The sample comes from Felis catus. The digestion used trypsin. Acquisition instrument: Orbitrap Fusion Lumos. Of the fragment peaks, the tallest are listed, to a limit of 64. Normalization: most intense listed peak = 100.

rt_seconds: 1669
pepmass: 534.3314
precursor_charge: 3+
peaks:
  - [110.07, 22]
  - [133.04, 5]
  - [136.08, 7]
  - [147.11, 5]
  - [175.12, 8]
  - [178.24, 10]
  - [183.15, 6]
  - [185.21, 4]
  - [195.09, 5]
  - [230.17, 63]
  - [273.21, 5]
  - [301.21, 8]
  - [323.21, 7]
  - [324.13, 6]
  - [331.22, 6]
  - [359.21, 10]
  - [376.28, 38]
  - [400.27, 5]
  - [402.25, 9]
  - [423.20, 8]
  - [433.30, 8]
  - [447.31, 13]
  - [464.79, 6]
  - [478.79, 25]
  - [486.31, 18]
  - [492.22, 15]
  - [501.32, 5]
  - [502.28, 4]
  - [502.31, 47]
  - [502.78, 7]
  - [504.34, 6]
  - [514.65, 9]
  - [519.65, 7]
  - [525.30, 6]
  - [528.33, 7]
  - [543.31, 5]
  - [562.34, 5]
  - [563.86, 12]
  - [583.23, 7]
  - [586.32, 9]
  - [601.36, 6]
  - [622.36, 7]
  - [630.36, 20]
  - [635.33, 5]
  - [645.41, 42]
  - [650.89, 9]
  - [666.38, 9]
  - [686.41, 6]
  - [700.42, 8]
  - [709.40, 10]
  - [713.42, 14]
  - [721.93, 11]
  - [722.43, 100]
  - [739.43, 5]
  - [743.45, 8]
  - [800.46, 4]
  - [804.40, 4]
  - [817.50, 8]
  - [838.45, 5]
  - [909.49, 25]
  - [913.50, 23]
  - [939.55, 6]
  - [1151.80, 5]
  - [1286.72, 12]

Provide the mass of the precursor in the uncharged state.
The value is 1599.972 Da, the product of (m/z − 1.00728) and 3.

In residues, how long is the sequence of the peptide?
The peptide is 11 residues long.

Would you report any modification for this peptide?
Yes. Mods: a TMT 6/10/11-plex tag on the N-terminus and a TMT 6/10/11-plex tag on K11.

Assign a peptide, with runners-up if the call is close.
[+229.1629]-AVTELGRPTAK[+229.1629] 99%

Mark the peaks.
- 376.28: y_1
- 447.31: y_2
- 645.41: y_4
- 323.21: y_4 2+
- 486.31: y_7 2+
- 601.36: y_9 2+
- 650.89: y_10 2+
- 301.21: b_1
- 400.27: b_2
- 501.32: b_3
- 630.36: b_4
- 743.45: b_5
- 800.46: b_6
- 478.79: b_7 2+
- 939.55: b_7-NH3
- 273.21: a_1
- 528.33: precursor-H2O 3+
- 230.17: whole tag

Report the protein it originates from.
Ig-like domain-containing protein (HLA-DRB1, A0ABI7Z8T7), residues 78 to 88; number of other genes with the same peptide: 1.

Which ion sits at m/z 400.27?
What appears at m/z 400.27 is b_2, namely the first 2 residues (AV), charge 1+.

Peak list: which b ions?
b1, b2, b3, b4, b5, b6 and b7.